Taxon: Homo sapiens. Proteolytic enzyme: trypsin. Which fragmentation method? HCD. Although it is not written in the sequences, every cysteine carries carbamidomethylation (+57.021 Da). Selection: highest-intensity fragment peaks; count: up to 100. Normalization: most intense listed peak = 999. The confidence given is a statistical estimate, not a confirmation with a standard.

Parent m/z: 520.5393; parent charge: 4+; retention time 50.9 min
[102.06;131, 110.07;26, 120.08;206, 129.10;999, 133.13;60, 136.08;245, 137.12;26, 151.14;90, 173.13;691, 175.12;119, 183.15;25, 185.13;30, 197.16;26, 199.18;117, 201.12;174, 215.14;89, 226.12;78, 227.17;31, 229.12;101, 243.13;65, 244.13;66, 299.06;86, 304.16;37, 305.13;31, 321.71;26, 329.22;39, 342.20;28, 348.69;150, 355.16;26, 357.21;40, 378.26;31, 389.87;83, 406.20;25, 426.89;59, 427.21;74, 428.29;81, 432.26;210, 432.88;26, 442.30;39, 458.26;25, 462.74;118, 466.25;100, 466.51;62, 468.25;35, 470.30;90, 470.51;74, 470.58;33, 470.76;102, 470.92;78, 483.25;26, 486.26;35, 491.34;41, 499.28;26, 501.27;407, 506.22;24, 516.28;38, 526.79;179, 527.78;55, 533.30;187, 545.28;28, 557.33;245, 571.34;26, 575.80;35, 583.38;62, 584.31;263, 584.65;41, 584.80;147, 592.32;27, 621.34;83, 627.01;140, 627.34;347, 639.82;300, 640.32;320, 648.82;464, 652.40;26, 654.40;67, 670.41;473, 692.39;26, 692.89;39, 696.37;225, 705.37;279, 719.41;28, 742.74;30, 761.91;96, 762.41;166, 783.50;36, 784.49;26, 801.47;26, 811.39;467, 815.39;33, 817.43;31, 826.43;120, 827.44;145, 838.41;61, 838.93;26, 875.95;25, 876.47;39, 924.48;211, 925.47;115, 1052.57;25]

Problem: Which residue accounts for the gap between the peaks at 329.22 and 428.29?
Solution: The peaks are 99.07 apart, matching valine (V) with residue mass 99.07.

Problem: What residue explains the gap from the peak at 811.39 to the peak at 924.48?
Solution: Here the gap is 113.09, a match for leucine or isoleucine (L/I) with its residue mass of 113.08.

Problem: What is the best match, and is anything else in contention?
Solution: SLKVELIEDKIDYTKER
Reliability: confident

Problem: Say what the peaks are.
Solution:
imm E 102.06
imm Y 136.08
a2 173.13
y1 175.12
int. LI-CO 199.18
b2 201.12
int. EL-CO 215.14
int. LI 227.17
int. VE 229.12
int. EL 243.13
int. DK 244.13
y2 304.16
b3 329.22
int. VEL 342.20
y5^2+ 348.69
int. KVE 357.21
y9^3+ 389.87
y6^2+ 406.20
b4 428.29
y3 432.26
y10^3+ 432.88
y7^2+ 462.74
int. LKVE 470.30
y15^4+ 470.51
y11^3+ 470.58
y15^4+ 13C 470.76
int. IEDK 486.26
b13^3+ 516.28
y8^2+ 526.79
y4 533.30
b5 557.33
y9^2+ 584.31
y15^3+ 627.01
y10-H2O^2+ 639.82
y10-H2O^2+ 13C 640.32
y10^2+ 648.82
b6-H2O 652.40
b6 670.41
b12^2+ 692.39
b12^2+ 13C 692.89
y5 696.37
y11^2+ 705.37
y12^2+ 761.91
y12^2+ 13C 762.41
b7 783.50
y6 811.39
y13^2+ 826.43
y7 924.48
y8 1052.57